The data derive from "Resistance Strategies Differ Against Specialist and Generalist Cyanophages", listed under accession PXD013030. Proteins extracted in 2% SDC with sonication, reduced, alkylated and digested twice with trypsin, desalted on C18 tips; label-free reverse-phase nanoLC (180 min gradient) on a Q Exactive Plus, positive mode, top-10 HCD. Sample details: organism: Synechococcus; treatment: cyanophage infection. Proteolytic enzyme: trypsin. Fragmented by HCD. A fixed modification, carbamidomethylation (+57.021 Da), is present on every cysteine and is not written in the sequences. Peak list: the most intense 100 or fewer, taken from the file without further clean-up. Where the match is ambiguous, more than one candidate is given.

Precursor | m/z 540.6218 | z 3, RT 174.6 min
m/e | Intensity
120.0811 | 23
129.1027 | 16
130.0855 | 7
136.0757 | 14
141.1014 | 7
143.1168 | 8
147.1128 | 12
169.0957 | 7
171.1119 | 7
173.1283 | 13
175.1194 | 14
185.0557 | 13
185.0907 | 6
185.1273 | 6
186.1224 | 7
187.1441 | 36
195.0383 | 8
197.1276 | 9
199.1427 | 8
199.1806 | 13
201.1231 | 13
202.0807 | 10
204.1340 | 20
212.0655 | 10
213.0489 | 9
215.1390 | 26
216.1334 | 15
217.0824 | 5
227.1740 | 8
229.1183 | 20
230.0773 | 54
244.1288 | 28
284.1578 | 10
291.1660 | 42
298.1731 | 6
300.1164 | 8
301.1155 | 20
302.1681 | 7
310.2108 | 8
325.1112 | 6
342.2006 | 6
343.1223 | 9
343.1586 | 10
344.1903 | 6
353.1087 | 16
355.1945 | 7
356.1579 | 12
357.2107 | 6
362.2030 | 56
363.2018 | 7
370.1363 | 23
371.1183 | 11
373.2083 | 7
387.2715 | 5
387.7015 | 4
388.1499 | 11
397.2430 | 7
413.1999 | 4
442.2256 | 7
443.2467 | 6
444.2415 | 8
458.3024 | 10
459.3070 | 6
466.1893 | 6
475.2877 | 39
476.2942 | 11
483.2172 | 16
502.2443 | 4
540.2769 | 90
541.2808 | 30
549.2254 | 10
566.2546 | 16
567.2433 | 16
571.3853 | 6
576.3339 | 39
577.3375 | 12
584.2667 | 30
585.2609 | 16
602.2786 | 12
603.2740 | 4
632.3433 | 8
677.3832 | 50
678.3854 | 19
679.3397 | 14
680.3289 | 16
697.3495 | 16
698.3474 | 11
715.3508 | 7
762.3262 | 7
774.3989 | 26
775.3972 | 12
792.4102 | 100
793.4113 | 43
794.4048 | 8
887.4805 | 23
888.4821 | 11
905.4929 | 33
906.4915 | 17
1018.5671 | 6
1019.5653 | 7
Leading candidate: DNASITLLDTTIASGK
Confidence in the match: near certain, 99%
Theoretical neutral mass: 1618.8414 Da
Precursor error: +1.4 ppm
Matched intensity: 64%
Bonds covered: 13 of 15
Precursor neutral mass: 1618.844 Da
Order taken from the database: D1-N2, I5-T6
Fragment matches: y(1) at 147.11, y(2) at 204.13, y(3) at 291.17, y(4) at 362.20, y(5) at 475.29, y(6) at 576.33, y(7) at 677.38, y(8) at 792.41, y(9) at 905.49, b(2) at 230.08, b(3) at 301.12, b(4) at 388.15, b(6) at 602.28, y(1)-H2O at 129.10, y(1)-NH3 at 130.09, y(2)-H2O at 186.12, y(4)-H2O at 344.19, y(8)-H2O at 774.40, y(8)-H2O++ at 387.70, y(9)-H2O at 887.48, y(9)-H2O++ at 444.24, b(2)-H2O at 212.07, b(2)-NH3 at 213.05, b(4)-H2O at 370.14, b(4)-NH3 at 371.12, b(5)-H2O at 483.22, b(6)-H2O at 584.27, b(7)-H2O at 697.35, a(2) at 202.08, SI-CO internal at 173.13, IA internal at 185.13, IT-CO internal at 187.14, IT-H2O internal at 197.13, LL-CO internal at 199.18, SI internal at 201.12, IT internal at 215.14, DT internal at 217.08, LL internal at 227.17, LD internal at 229.12, LLD internal at 342.20, ASIT internal at 373.21, TLLD internal at 443.25, y(5) M+1 at 476.29, y(6) M+1 at 577.34, y(7) M+1 at 678.39, b(7)-H2O M+1 at 698.35, y(8)-H2O M+1 at 775.40, y(8) M+1 at 793.41, y(9)-H2O M+1 at 888.48, y(9) M+1 at 906.49